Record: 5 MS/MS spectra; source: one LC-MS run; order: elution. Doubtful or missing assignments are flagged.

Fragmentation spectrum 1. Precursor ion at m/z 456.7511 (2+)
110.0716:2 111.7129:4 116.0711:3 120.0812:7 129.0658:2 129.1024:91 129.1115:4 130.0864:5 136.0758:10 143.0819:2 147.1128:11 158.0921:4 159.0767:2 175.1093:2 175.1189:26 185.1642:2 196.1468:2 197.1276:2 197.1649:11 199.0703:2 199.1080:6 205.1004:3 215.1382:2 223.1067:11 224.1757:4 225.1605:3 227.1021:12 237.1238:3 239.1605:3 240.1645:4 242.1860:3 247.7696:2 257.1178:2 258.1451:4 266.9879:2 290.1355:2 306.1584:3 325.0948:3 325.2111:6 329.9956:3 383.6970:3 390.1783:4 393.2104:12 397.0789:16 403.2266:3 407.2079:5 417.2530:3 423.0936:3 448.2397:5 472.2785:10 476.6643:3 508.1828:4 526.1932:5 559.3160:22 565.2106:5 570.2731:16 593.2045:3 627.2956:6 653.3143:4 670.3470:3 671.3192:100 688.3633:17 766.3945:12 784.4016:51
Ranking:
1. KLTYTMR (confidence 0.99)
PTMs: none
Share of listed intensity explained: 44%
Taxon: Homo sapiens
Observed mass: 911.488 Da
Peaks accounted for:
110.0716 2 unknown
111.7129 4 unknown
116.0711 3 unknown
120.0812 7 unknown
129.0658 2 unknown
129.1024 91 unknown
129.1115 4 unknown
130.0864 5 unknown
136.0758 10 Imm-Y
143.0819 2 unknown
147.1128 11 unknown
158.0921 4 y1-NH3
159.0767 2 unknown
175.1093 2 unknown
175.1189 26 y1
185.1642 2 unknown
196.1468 2 unknown
197.1276 2 internal LT-H2O
197.1649 11 unknown
199.0703 2 unknown
199.1080 6 unknown
205.1004 3 unknown
215.1382 2 internal LT
223.1067 11 unknown
224.1757 4 b2-H2O
225.1605 3 b2-NH3
227.1021 12 unknown
237.1238 3 unknown
239.1605 3 unknown
240.1645 4 unknown
242.1860 3 b2
247.7696 2 unknown
257.1178 2 unknown
258.1451 4 unknown
266.9879 2 unknown
290.1355 2 unknown
306.1584 3 y2
325.0948 3 unknown
325.2111 6 unknown
329.9956 3 unknown
383.6970 3 y6-H2O²⁺
390.1783 4 y3-NH3
393.2104 12 unknown
397.0789 16 unknown
403.2266 3 unknown
407.2079 5 y3
417.2530 3 unknown
423.0936 3 unknown
448.2397 5 parent-NH3²⁺
472.2785 10 unknown
476.6643 3 unknown
508.1828 4 unknown
526.1932 5 unknown
559.3160 22 unknown
565.2106 5 unknown
570.2731 16 y4
593.2045 3 unknown
627.2956 6 unknown
653.3143 4 y5-H2O
670.3470 3 unknown
671.3192 100 y5
688.3633 17 unknown
766.3945 12 y6-H2O
784.4016 51 y6

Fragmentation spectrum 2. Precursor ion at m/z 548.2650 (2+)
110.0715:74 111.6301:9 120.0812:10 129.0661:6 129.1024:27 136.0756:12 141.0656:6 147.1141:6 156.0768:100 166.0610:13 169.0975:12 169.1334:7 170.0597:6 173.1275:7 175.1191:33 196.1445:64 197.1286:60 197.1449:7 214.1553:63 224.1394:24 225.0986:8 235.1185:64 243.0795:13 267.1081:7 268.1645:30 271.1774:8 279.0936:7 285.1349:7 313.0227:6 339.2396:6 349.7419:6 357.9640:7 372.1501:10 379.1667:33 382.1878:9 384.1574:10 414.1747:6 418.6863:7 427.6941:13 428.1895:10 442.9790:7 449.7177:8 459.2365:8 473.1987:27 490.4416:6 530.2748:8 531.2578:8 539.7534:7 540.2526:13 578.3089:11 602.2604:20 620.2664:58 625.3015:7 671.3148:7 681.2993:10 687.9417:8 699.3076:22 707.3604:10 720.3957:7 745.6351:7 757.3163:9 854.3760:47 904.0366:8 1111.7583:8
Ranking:
1. QLPHFTSEH (confidence 0.99)
PTMs: none
Share of listed intensity explained: 54%
Taxon: Homo sapiens
Observed mass: 1094.515 Da
Peaks accounted for:
110.0715 74 Imm-H
111.6301 9 unknown
120.0812 10 Imm-F
129.0661 6 unknown
129.1024 27 unknown
136.0756 12 unknown
141.0656 6 unknown
147.1141 6 unknown
156.0768 100 y1
166.0610 13 unknown
169.0975 12 unknown
169.1334 7 unknown
170.0597 6 unknown
173.1275 7 unknown
175.1191 33 unknown
196.1445 64 unknown
197.1286 60 unknown
197.1449 7 unknown
214.1553 63 a2
224.1394 24 b2-H2O
225.0986 8 unknown
235.1185 64 internal PH
243.0795 13 unknown
267.1081 7 y2-H2O
268.1645 30 unknown
271.1774 8 unknown
279.0936 7 unknown
285.1349 7 internal HF
313.0227 6 unknown
339.2396 6 unknown
349.7419 6 unknown
357.9640 7 unknown
372.1501 10 y3
379.1667 33 y6²⁺
382.1878 9 internal PHF
384.1574 10 unknown
414.1747 6 unknown
418.6863 7 y7-H2O²⁺
427.6941 13 y7²⁺
428.1895 10 unknown
442.9790 7 unknown
449.7177 8 unknown
459.2365 8 b4-NH3
473.1987 27 y4
490.4416 6 unknown
530.2748 8 unknown
531.2578 8 unknown
539.7534 7 parent-NH3²⁺
540.2526 13 unknown
578.3089 11 unknown
602.2604 20 y5-H2O
620.2664 58 y5
625.3015 7 unknown
671.3148 7 unknown
681.2993 10 unknown
687.9417 8 unknown
699.3076 22 internal PHFTSE
707.3604 10 unknown
720.3957 7 unknown
745.6351 7 unknown
757.3163 9 y6
854.3760 47 y7
904.0366 8 unknown
1111.7583 8 unknown

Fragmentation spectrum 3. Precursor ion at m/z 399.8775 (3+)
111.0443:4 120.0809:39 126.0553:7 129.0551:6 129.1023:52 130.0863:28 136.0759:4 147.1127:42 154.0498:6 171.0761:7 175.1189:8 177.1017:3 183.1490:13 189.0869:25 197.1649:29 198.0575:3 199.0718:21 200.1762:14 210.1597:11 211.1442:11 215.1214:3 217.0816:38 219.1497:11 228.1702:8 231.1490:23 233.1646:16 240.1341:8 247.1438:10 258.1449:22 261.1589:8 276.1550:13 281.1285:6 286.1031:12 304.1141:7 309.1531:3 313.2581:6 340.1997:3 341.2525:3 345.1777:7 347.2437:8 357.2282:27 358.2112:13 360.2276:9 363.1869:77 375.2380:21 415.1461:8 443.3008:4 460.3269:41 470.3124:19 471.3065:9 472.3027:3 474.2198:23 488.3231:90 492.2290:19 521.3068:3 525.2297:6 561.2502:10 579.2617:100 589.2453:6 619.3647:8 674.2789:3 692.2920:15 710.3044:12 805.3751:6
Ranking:
1. KVFLMSESEK (confidence 0.99)
PTMs: none
Share of listed intensity explained: 83%
Taxon: Homo sapiens
Observed mass: 1196.611 Da
Peaks accounted for:
111.0443 4 unknown
120.0809 39 Imm-F
126.0553 7 unknown
129.0551 6 unknown
129.1023 52 y1-H2O
130.0863 28 y1-NH3
136.0759 4 unknown
147.1127 42 y1
154.0498 6 unknown
171.0761 7 unknown
175.1189 8 unknown
177.1017 3 unknown
183.1490 13 unknown
189.0869 25 internal SE-CO
197.1649 29 unknown
198.0575 3 unknown
199.0718 21 internal SE-H2O
200.1762 14 a2
210.1597 11 b2-H2O
211.1442 11 b2-NH3
215.1214 3 unknown
217.0816 38 internal SE
219.1497 11 internal VF-CO
228.1702 8 b2
231.1490 23 unknown
233.1646 16 internal FL-CO
240.1341 8 unknown
247.1438 10 internal VF
258.1449 22 y2-H2O
261.1589 8 internal FL
276.1550 13 y2
281.1285 6 y5-H2O²⁺
286.1031 12 internal SES-H2O
304.1141 7 internal SES
309.1531 3 unknown
313.2581 6 unknown
340.1997 3 unknown
341.2525 3 unknown
345.1777 7 y3-H2O
347.2437 8 a3
357.2282 27 b3-H2O
358.2112 13 b3-NH3
360.2276 9 internal VFL
363.1869 77 y3
375.2380 21 b3
415.1461 8 unknown
443.3008 4 unknown
460.3269 41 a4
470.3124 19 b4-H2O
471.3065 9 unknown
472.3027 3 unknown
474.2198 23 y4-H2O
488.3231 90 b4
492.2290 19 y4
521.3068 3 unknown
525.2297 6 unknown
561.2502 10 y5-H2O
579.2617 100 y5
589.2453 6 unknown
619.3647 8 b5
674.2789 3 unknown
692.2920 15 y6-H2O
710.3044 12 y6
805.3751 6 y7-H2O

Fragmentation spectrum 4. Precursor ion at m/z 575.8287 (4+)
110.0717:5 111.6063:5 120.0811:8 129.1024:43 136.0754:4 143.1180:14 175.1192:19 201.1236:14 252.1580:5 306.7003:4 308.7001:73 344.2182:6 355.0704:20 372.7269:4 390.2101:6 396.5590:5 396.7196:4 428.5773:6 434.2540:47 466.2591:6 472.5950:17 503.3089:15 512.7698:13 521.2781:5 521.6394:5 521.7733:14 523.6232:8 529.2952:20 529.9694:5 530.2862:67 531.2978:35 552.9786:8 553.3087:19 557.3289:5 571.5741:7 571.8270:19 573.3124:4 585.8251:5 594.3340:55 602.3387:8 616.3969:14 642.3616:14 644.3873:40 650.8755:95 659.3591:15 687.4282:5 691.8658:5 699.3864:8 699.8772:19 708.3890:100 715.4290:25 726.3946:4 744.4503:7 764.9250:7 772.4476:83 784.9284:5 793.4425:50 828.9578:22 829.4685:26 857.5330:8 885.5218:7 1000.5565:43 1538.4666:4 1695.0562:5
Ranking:
1. LGRGFIAGIDLKQQKREQSR (confidence 0.99)
PTMs: none
Share of listed intensity explained: 75%
Taxon: Homo sapiens
Observed mass: 2299.286 Da
Peaks accounted for:
110.0717 5 unknown
111.6063 5 unknown
120.0811 8 Imm-F
129.1024 43 unknown
136.0754 4 unknown
143.1180 14 a2
175.1192 19 y1
201.1236 14 unknown
252.1580 5 unknown
306.7003 4 unknown
308.7001 73 unknown
344.2182 6 unknown
355.0704 20 unknown
372.7269 4 unknown
390.2101 6 y3
396.5590 5 y9³⁺
396.7196 4 unknown
428.5773 6 unknown
434.2540 47 y10³⁺
466.2591 6 y7²⁺
472.5950 17 y11³⁺
503.3089 15 a5
512.7698 13 unknown
521.2781 5 y8-H2O²⁺
521.6394 5 unknown
521.7733 14 y8-NH3²⁺
523.6232 8 unknown
529.2952 20 y13³⁺
529.9694 5 unknown
530.2862 67 y8²⁺
531.2978 35 b5
552.9786 8 y14³⁺
553.3087 19 unknown
557.3289 5 b11²⁺
571.5741 7 parent-NH3⁴⁺
571.8270 19 parent-NH3⁴⁺ isotope
573.3124 4 unknown
585.8251 5 y9-NH3²⁺
594.3340 55 y9²⁺
602.3387 8 unknown
616.3969 14 a6
642.3616 14 y10-NH3²⁺
644.3873 40 b6
650.8755 95 y10²⁺
659.3591 15 unknown
687.4282 5 a7
691.8658 5 unknown
699.3864 8 y11-H2O²⁺
699.8772 19 y11-NH3²⁺
708.3890 100 y11²⁺
715.4290 25 b7
726.3946 4 unknown
744.4503 7 a8
764.9250 7 y12²⁺
772.4476 83 b8
784.9284 5 y13-NH3²⁺
793.4425 50 y13²⁺
828.9578 22 y14²⁺
829.4685 26 unknown
857.5330 8 a9
885.5218 7 b9
1000.5565 43 b10
1538.4666 4 unknown
1695.0562 5 unknown

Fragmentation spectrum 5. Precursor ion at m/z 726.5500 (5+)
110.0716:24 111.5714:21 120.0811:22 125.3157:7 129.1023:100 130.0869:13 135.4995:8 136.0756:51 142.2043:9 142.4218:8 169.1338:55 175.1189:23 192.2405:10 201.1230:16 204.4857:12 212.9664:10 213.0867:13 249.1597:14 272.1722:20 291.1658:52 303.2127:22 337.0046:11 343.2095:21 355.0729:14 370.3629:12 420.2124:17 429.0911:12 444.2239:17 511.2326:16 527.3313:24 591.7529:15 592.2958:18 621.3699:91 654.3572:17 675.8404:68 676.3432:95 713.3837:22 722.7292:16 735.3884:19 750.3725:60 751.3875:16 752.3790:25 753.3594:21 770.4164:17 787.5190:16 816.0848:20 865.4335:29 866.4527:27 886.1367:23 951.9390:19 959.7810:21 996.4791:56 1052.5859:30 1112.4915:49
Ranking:
1. KILEHMPVSNQKPDTDEAEDPEKMLANFESGK via the M+1 peak (confidence 0.25)
2. KILEHMPVSN[+0.9840]QKPDTDEAEDPEKMLANFESGK (confidence 0.20)
3. KILEHMPVSNQ[+0.9840]KPDTDEAEDPEKMLANFESGK (confidence 0.15)
Observed mass: 3627.714 Da (M+1 peak)
Peaks accounted for (top candidate):
110.0716 24 Imm-H
111.5714 21 unknown
120.0811 22 Imm-F
125.3157 7 unknown
129.1023 100 y1-H2O
130.0869 13 y1-NH3
135.4995 8 unknown
136.0756 51 unknown
142.2043 9 unknown
142.4218 8 unknown
169.1338 55 b3-H2O²⁺
175.1189 23 unknown
192.2405 10 unknown
201.1230 16 unknown
204.4857 12 unknown
212.9664 10 unknown
213.0867 13 unknown
249.1597 14 unknown
272.1722 20 unknown
291.1658 52 y3
303.2127 22 unknown
337.0046 11 unknown
343.2095 21 unknown
355.0729 14 unknown
370.3629 12 unknown
420.2124 17 y4
429.0911 12 unknown
444.2239 17 unknown
511.2326 16 internal LEHM
527.3313 24 unknown
591.7529 15 unknown
592.2958 18 unknown
621.3699 91 b5
654.3572 17 internal PVSNQK
675.8404 68 y12²⁺
676.3432 95 y12²⁺ isotope
713.3837 22 unknown
722.7292 16 unknown
735.3884 19 b6-NH3
750.3725 60 unknown
751.3875 16 unknown
752.3790 25 unknown
753.3594 21 unknown
770.4164 17 unknown
787.5190 16 unknown
816.0848 20 unknown
865.4335 29 y8
866.4527 27 unknown
886.1367 23 unknown
951.9390 19 unknown
959.7810 21 unknown
996.4791 56 y9
1052.5859 30 unknown
1112.4915 49 unknown

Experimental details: Organism of origin: Homo sapiens. MS2 fragmentation method: HCD.